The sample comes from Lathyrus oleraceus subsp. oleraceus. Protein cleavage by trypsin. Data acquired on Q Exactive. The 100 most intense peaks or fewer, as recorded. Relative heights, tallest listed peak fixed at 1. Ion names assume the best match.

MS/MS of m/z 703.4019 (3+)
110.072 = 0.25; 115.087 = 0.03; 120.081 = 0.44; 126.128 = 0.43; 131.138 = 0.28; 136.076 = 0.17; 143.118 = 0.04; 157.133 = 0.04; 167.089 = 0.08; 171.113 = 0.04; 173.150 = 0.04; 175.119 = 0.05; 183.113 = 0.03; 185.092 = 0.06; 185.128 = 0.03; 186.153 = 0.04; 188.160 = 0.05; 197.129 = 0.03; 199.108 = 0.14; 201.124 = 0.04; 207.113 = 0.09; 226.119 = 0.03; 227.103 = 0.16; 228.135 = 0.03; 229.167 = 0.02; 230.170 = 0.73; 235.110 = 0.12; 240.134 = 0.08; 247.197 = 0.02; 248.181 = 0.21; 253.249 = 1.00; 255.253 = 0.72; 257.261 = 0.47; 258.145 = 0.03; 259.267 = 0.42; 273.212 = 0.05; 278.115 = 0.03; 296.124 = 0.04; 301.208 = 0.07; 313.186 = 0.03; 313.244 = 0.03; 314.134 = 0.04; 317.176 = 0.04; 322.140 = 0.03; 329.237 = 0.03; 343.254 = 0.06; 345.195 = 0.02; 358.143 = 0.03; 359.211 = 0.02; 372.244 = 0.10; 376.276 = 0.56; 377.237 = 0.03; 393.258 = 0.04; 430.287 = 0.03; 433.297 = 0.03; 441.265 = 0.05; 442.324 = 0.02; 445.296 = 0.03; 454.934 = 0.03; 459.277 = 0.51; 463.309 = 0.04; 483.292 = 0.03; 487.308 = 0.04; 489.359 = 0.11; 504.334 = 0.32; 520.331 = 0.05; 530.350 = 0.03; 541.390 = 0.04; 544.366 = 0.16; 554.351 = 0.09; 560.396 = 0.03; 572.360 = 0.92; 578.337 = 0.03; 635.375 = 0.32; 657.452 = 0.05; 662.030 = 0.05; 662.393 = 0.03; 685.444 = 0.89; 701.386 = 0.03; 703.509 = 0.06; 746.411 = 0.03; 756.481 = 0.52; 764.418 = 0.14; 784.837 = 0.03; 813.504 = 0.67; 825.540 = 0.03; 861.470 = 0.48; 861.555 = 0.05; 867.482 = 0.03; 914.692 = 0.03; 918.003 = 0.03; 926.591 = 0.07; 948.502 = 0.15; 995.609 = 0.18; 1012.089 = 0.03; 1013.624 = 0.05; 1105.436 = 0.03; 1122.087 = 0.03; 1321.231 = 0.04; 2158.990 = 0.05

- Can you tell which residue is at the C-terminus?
  Lysine [K].

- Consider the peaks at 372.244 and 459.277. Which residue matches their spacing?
  Delta = 87.033; match: serine (S) (residue mass 87.032).

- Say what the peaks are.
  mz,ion
376.276,y(1)
504.334,y(2)
635.375,y(3)
764.418,y(4)
861.470,y(5)
948.502,y(6)
301.208,b(1)
372.244,b(2)
459.277,b(3)
572.360,b(4)
685.444,b(5)
756.481,b(6)
813.504,b(7)
926.591,b(8)
1013.624,b(9)
487.308,y(2)-17
746.411,y(4)-18
441.265,b(3)-18
554.351,b(4)-18
995.609,b(9)-18
273.212,a(1)
544.366,a(4)
657.452,a(5)
143.118,int. GL-28
157.133,int. LA-28
171.113,int. GL
183.113,int. SI-18
185.092,int. SP
185.128,int. LA
199.108,int. PE-28
201.124,int. SI
227.103,int. PE
240.134,int. GLS-18
258.145,int. GLS
296.124,int. SPE-18
314.134,int. SPE
322.140,int. SFS
358.143,int. PEM
120.081,immonium F
230.170,tag ion
126.128,reporter ion
131.138,reporter ion

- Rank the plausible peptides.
  (+229.16)-AASILAGLSFSPEMQK(+229.16)
Probability correct: 0.99

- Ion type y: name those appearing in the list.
  y1, y2, y3, y4, y5 and y6.

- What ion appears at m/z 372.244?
  The ion b(2) accounts for m/z 372.244: the first 2 residues (AA), charge 1+.